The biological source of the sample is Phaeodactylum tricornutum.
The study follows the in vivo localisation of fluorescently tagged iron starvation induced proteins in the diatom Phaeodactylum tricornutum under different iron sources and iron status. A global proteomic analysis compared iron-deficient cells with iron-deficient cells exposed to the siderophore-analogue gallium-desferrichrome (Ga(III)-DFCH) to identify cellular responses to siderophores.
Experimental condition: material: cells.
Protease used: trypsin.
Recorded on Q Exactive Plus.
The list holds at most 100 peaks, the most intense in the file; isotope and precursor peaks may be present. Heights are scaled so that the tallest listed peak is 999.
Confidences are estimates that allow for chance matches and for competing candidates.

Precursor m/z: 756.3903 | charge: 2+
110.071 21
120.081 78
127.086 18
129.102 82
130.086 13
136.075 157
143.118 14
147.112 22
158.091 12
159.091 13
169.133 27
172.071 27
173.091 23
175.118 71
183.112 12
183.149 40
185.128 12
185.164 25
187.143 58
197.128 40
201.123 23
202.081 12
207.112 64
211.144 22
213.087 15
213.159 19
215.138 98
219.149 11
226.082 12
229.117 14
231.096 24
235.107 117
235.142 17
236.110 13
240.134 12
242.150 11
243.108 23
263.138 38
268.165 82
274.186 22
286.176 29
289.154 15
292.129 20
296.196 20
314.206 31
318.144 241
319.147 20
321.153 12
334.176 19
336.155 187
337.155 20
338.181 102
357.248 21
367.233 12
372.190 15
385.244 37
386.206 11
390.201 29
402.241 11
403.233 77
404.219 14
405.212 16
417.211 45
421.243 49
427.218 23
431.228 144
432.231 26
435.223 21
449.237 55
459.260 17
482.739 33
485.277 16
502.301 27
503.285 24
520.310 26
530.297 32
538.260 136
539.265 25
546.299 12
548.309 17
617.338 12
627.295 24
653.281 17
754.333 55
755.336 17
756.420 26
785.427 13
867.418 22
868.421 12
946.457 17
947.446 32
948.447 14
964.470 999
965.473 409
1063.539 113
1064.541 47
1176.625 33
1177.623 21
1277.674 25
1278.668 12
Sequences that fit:
1) YATLVPITDAEYR, almost certain
Formula: C69H106N16O22 | Precursor error: -0.5 ppm | Explained intensity: 80% | Cleavages seen: 10 of 12 | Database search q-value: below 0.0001 | Protein match: peptidylprolyl isomerase (PHATRDRAFT_bd1648, B7S404) | Location: 219-231 | Species: Phaeodactylum tricornutum | Residues the ladder does not order: Y1-A2, A10-E11
Ions assigned: 175.118 (y(1)), 338.181 (y(2)), 538.260 (y(4)), 653.281 (y(5)), 754.333 (y(6)), 867.418 (y(7)), 964.470 (y(8)), 482.739 (y(8)^2), 1063.539 (y(9)), 1176.625 (y(10)), 1277.674 (y(11)), 235.107 (b(2)), 336.155 (b(3)), 449.237 (b(4)), 548.309 (b(5)), 158.091 (y(1)-NH3), 321.153 (y(2)-NH3), 946.457 (y(8)-H2O), 947.446 (y(8)-NH3), 318.144 (b(3)-H2O), 431.228 (b(4)-H2O), 530.297 (b(5)-H2O), 207.112 (a(2)), 421.243 (a(4)), 520.310 (a(5)), 169.133 (internal VP-CO), 173.091 (internal AT), 183.149 (internal PI-CO), 185.164 (internal LV-CO), 187.143 (internal TL-CO), 197.128 (internal VP), 211.144 (internal PI), 213.159 (internal LV), 215.138 (internal TL), 268.165 (internal ATL-H2O), 286.176 (internal ATL), 296.196 (internal TLV-H2O), 314.206 (internal TLV), 385.244 (internal ATLV), 427.218 (internal PITD), 627.295 (internal PITDAE), 136.075 (imm Y), 236.110 (b(2) iso1), 319.147 (b(3)-H2O iso1), 337.155 (b(3) iso1), 432.231 (b(4)-H2O iso1), 539.265 (y(4) iso1), 755.336 (y(6) iso1), 868.421 (y(7) iso1), 948.447 (y(8)-NH3 iso1), 965.473 (y(8) iso1), 1064.541 (y(9) iso1), 1177.623 (y(10) iso1), 1278.668 (y(11) iso1)